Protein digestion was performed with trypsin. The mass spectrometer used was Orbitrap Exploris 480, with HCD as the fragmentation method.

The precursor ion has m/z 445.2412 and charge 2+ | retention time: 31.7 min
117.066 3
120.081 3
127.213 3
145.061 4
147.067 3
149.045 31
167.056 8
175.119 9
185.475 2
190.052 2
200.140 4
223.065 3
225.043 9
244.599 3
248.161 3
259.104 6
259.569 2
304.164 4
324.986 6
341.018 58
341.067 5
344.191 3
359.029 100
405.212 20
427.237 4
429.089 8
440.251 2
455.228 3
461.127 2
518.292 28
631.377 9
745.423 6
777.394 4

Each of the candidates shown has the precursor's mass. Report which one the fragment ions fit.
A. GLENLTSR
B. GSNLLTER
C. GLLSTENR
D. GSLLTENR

B, peptide GSNLLTER. Match counts for b and y ions: 1 for A, 8 for B, 1 for C and 3 for D.

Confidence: very strong, 99%
Assignments: y1 at 175.119, y2 at 304.164, y3 at 405.212, y4 at 518.292, y5 at 631.377, y6 at 745.423, b2 at 145.061, b3 at 259.104, a2 at 117.066